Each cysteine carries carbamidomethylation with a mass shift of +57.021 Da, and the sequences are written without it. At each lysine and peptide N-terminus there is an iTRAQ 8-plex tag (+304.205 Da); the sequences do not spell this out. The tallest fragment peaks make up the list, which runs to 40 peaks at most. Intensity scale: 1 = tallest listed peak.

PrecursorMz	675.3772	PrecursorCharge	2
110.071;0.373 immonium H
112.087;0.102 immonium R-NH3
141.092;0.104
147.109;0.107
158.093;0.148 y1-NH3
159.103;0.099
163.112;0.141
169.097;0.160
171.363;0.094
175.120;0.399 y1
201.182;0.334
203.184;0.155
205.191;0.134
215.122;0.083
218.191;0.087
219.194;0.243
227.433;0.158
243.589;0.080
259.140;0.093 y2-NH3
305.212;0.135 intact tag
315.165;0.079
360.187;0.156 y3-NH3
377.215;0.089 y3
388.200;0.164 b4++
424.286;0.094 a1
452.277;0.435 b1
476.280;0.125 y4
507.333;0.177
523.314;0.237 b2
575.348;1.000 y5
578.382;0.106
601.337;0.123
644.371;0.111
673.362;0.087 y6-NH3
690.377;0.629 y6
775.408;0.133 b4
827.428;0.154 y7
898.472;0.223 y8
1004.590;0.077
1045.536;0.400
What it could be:
1. FAHN[Deamidated]VVTTR [high]
Modified residues: deamidation on N4
Formula: C53[13C]7H96N17[15N]O17
Monoisotopic mass: 1348.7406 Da
Bond coverage: 7 of 8
Measured neutral mass: 1348.740 Da

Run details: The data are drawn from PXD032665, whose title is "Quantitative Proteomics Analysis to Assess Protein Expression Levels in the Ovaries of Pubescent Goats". Sample origin: Capra hircus. The sample: strain: Anhui white goat; material: ovary; itraq mix: prepubertal and pubertal ovaries. Enzyme: trypsin. Instrument: Q Exactive HF.